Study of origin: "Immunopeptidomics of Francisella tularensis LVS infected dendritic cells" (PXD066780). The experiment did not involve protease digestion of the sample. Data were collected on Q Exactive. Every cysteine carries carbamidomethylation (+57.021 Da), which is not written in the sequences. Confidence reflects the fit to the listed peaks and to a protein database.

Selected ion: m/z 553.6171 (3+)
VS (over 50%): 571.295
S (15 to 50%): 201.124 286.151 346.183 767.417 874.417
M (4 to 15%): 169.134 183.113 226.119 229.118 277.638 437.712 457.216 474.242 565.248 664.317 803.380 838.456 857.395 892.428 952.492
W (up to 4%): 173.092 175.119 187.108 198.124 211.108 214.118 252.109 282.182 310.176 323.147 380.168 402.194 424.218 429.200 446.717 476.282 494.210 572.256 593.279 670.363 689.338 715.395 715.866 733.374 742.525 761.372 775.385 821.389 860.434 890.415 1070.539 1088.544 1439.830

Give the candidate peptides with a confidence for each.
#1 EVVNQHNAPVPQGGRG (confidence 99%)

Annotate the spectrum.
571.295 y6
874.417 b8-18
286.151 y6^2+
201.124 a2
767.417 y8
346.183 y4
474.242 y5
803.380 b7-18
892.428 b8
437.712 b8-18^2+
952.492 y10
838.456 y9
226.119 internal-PQ
229.118 b2
457.216 y5-17
277.638 y6-17^2+
715.866 y14^2+
689.338 b6-18
252.109 internal-HN
821.389 b7
310.176 b3-18
1070.539 b10-18
211.108 b2-18
380.168 internal-NQH
494.210 internal-NQHN
1088.544 b10
670.363 y7
198.124 internal-PQ-28
323.147 internal-HNA
402.194 b7-18^2+
424.218 b4-18
214.118 internal-VN
446.717 b8^2+

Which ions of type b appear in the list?
b2, b7, b8 and b10.

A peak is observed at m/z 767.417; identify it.
Ion: y8. m/z: 767.417. Corresponds to the last 8 residues (PVPQGGRG), charge 1+.